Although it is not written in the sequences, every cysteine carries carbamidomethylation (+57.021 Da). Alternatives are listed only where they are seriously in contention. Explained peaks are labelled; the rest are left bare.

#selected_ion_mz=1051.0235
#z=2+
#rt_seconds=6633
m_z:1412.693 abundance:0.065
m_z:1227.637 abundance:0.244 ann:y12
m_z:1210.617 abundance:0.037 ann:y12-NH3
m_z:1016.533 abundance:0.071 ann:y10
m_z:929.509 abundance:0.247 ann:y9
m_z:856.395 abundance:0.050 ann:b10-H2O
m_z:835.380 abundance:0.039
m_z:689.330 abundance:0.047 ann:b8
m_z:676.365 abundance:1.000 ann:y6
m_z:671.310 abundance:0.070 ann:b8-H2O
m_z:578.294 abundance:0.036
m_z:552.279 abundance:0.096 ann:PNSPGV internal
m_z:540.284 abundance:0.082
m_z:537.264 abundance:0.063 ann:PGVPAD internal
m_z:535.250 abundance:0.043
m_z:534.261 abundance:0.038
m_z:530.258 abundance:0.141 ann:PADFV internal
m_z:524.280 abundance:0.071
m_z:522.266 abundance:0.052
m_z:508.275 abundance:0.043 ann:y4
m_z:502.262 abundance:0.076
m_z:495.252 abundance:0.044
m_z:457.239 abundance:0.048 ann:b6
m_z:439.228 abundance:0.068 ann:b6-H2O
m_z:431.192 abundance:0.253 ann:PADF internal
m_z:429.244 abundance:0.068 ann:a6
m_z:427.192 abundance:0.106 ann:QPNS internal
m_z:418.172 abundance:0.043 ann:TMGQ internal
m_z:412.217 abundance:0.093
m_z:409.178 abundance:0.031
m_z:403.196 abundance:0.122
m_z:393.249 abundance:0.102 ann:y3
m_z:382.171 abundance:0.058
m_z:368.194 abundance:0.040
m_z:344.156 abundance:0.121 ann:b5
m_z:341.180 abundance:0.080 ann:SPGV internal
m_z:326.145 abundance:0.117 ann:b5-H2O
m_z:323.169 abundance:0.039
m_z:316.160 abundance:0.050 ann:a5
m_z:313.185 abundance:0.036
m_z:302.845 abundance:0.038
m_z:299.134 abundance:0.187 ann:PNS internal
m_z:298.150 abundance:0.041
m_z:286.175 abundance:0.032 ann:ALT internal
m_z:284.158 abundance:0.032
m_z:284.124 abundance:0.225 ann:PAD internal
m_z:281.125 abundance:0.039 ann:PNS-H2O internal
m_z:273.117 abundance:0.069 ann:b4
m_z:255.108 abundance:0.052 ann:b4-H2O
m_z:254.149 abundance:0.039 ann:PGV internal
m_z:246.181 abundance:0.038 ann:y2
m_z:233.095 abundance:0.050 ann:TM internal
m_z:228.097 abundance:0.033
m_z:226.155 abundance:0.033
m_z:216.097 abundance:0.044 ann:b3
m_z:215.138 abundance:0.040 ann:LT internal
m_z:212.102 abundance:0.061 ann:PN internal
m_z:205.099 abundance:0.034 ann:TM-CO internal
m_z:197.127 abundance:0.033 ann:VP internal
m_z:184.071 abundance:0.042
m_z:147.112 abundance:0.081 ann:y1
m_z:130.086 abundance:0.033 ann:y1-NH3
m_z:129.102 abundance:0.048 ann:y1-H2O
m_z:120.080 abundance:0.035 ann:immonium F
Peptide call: AGSGALTMGQPNSPGVPADFVK
Confidence in the match: 99%
Modifications: none; Monoisotopic mass: 2100.0310 Da; Mass error: +0.7 ppm; Bonds covered: 13 of 21; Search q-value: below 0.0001; Neutral mass: 2100.032 Da; Residues whose order the peaks leave open: A1-S3, T7-M8, G9-Q10, P11-N12, P14-V16, P17-A18

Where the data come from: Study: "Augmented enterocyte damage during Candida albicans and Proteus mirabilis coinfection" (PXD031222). Species in the dataset: Candida albicans and Proteus mirabilis HI4320. Sample details: strain: HI4320; medium: KBM cell culture medium; treatment: none (unconditioned medium); time: 5 h. Protease for the digest: trypsin. Instrument for these spectra: Q Exactive HF.